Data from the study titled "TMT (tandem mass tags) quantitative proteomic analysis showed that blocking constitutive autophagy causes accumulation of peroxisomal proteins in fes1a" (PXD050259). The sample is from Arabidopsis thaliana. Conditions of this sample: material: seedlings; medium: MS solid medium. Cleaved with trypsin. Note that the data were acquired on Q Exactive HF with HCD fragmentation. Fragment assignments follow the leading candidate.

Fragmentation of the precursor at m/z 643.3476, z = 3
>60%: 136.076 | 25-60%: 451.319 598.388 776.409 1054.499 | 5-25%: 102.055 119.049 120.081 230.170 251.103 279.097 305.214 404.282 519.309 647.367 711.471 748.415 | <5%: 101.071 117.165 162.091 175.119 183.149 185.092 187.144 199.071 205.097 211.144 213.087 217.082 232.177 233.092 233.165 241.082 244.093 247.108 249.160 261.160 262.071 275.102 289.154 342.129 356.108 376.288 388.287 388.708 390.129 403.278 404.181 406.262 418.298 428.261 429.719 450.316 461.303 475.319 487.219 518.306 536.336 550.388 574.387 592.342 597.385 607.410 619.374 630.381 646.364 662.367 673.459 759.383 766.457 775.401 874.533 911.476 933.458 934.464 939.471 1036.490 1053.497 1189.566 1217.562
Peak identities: y1 451.319; y2 598.388; y3 711.471; y4 874.533; b1 404.282; b2 519.309; b3 647.367; b4 776.409; b5 939.471; b6 1054.499; b7 1217.562; b4-NH3 759.383; b6-H2O 1036.490; a1 376.288; a3 619.374; a4 748.415; a5 911.476; a7 1189.566; internal LF-CO 233.165; internal DQ 244.093; internal YD-CO 251.103; internal LF 261.160; internal YD 279.097; imm Q 101.071; imm E 102.055; imm F 120.081; imm Y 136.076; whole tag 305.214
ID: [TMTpro]-VDQEYDYLFK[TMTpro] (confidence 99%)
Precursor mass error: -0.8 ppm; Bond coverage: 9 of 9; Taxon: Arabidopsis thaliana; Order not fixed by the main ion series: none